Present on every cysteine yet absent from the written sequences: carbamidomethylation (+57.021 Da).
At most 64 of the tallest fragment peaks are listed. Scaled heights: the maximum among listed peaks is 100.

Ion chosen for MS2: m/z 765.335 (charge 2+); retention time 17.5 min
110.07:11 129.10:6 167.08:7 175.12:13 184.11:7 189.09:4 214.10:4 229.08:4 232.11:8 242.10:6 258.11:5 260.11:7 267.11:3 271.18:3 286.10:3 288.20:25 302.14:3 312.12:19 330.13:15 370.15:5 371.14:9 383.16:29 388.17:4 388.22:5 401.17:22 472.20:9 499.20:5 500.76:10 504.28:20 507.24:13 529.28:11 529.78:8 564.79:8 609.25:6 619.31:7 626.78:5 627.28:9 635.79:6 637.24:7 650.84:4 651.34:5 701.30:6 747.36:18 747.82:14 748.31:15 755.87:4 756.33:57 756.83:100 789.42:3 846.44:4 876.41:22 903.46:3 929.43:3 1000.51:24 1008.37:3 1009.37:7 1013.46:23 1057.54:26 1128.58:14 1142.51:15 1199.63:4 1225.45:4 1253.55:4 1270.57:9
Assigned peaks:
- 110.07: imm(H)
- 175.12: y1
- 232.11: a2
- 242.10: b2-H2O
- 258.11: internal-QE
- 260.11: b2
- 267.11: internal-EH
- 271.18: y2-NH3
- 288.20: y2
- 370.15: b3-H2O
- 371.14: b3-NH3
- 383.16: b6-H2O++
- 388.17: b3
- 499.20: b4-H2O
- 504.28: y4
- 507.24: y8++
- 619.31: y5
- 626.78: y10-H2O++
- 627.28: y10-NH3++
- 635.79: y10++
- 637.24: b5-NH3
- 701.30: y11++
- 747.36: y6
- 756.33: p-H2O++
- 756.83: p-NH3++
- 876.41: y7
- 1009.37: b8-NH3
- 1013.46: y8
- 1142.51: y9
- 1225.45: b10-NH3
- 1270.57: y10
Proposed peptide: QMQEHEQDSELR (99%)
Intensity explained: 62%; Bonds covered: 10 of 11; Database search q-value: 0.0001; Protein: Serine/threonine-protein kinase TAO1 (Taok1, Q5F2E8); Organism: Mus musculus; Neutral mass: 1528.655 Da; Residues whose order the peaks leave open: S9-E10

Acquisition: The sample material stems from Mus musculus. Recorded for this sample: strain: B16F10; material: cells; genotype: stable expression of TurboID-MFN2; extract: streptavidin pull-down of biotinylated proteins. The digestion used trypsin. The mass spectrometer used was Q Exactive, with HCD as the fragmentation method.